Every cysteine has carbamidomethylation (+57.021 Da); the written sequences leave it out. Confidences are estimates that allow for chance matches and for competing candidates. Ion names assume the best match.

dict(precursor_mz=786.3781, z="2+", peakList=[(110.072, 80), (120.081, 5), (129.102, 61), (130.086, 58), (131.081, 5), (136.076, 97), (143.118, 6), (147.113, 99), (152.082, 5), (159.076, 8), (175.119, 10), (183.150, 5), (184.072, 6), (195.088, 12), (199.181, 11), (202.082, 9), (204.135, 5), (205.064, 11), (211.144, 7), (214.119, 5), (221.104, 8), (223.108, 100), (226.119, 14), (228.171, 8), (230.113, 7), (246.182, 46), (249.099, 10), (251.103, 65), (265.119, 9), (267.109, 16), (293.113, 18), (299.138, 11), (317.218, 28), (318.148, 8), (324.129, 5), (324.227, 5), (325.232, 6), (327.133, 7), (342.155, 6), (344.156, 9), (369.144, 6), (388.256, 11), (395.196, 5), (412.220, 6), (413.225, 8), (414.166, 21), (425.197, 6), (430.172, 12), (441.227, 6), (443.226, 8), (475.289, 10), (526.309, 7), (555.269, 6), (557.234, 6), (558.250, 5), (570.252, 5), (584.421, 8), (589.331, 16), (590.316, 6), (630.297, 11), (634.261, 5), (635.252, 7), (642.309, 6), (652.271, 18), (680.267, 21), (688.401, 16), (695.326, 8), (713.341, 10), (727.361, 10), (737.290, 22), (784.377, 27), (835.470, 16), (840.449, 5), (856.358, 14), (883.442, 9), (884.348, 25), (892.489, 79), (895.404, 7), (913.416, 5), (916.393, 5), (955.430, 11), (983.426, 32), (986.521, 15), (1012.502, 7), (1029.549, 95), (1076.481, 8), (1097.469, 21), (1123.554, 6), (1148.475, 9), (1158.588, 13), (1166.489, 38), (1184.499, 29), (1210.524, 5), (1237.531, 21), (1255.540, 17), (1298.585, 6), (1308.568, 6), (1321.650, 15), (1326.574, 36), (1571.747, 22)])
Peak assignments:
147.113: y1 +K
246.182: y2 +V
317.218: y3 +A
388.256: y4 +A
475.289: y5 +S
589.331: y6 +N
688.401: y7 +V
835.470: y8 +F
892.489: y9 +G
1029.549: y10 +H
1158.588: y11 +E
1321.650: y12 +Y
251.103: b2 +SY
414.166: b3 +Y
680.267: b5 +EH
737.290: b6 +G
983.426: b8 +FV
1097.469: b9 +N
1184.499: b10 +S
1255.540: b11 +A
1326.574: b12 +A
129.102: y1-H2O
130.086: y1-NH3
228.171: y2-H2O
1166.489: b10-H2O
1237.531: b11-H2O
1308.568: b12-H2O
223.108: a2
652.271: a5
955.430: a8
1298.585: a12
1571.747: parent
131.081: internal SA-CO
159.076: internal SA
184.072: internal NS-H2O
195.088: internal HG
202.082: internal NS
214.119: internal VN
230.113: internal SAA
249.099: internal EH-H2O
265.119: internal YE-CO
267.109: internal EH
293.113: internal YE
299.138: internal YY-CO
324.129: internal EHG
327.133: internal YY
342.155: internal HGF
344.156: internal NSAA
430.172: internal YEH
441.227: internal HGFV
110.072: H immonium
120.081: F immonium
136.076: Y immonium
Top hit: SYYEHGFVNSAAVK, 99%
Monoisotopic mass: 1570.7416 Da
Precursor mass error: +0.0 ppm
Intensity explained: 78%
Cleavages seen: 12 of 13
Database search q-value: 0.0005
Precursor neutral mass: 1570.742 Da

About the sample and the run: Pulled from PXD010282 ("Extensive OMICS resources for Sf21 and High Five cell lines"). Species listed for the study: Spodoptera frugiperda and Trichoplusia ni. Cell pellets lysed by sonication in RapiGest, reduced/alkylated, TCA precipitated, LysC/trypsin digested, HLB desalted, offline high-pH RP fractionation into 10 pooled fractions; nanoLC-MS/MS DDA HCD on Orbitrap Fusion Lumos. The sample: strain: Sf21; material: cells; extract: tryptic peptides, high pH reversed-phase prefractionated; method: MaxQuant Andromeda peak list, HCD FTMS. Cleaved with trypsin. Charge deconvolution was applied to those fragments whose charge was readable.